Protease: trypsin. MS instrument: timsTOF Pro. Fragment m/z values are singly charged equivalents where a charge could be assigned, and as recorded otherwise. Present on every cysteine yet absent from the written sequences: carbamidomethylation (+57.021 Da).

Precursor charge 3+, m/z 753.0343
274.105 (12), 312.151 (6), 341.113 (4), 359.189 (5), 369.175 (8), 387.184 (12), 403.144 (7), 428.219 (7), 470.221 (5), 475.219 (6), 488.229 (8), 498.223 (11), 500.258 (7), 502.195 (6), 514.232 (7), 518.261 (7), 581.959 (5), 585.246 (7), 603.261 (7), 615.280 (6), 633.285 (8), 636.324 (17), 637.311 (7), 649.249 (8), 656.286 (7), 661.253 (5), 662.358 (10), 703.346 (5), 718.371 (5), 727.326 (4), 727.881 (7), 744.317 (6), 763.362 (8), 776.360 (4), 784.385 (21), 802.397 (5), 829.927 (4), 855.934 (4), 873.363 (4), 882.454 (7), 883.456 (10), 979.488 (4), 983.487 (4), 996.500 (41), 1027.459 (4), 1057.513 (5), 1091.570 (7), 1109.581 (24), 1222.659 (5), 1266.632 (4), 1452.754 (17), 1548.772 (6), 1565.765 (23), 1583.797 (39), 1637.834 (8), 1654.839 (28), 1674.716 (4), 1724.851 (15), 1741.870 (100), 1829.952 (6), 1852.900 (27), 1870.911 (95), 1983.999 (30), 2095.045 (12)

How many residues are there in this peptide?
21 residues long.

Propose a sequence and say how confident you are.
GSELESAMETLINVFHAHSGK
How sure: 99%

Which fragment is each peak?
1741.87 (y16), 1870.91 (y17), 996.50 (y9), 1583.80 (y14), 1984.00 (y18), 1654.84 (y15), 1852.90 (y17-H2O), 1109.58 (y10), 1565.77 (y14-H2O), 1452.75 (y13), 636.32 (y6), 1724.85 (y16-NH3), 2095.05 (y19-H2O), 274.11 (b3), 387.18 (b4), 498.22 (b5-H2O), 662.36 (y12 2+), 369.18 (b4-H2O), 1637.83 (y15-NH3), 603.26 (b6), 585.25 (b6-H2O), 428.22 (y4), 656.29 (b7-H2O), 882.45 (y8), 1091.57 (y10-H2O), 475.22 (int. METL), 1222.66 (y11), 359.19 (a4), 718.37 (y13-NH3 2+), 983.49 (y18-H2O 2+), 979.49 (y9-NH3)

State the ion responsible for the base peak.
m/z 1741.870: y16, the last 16 residues (SAMETLINVFHAHSGK), charge 1+.

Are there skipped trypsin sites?
Missed cleavages: none.

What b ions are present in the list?
b3, b4 and b6.

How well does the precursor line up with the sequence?
Computed m/z 753.0354, giving -1.5 ppm error.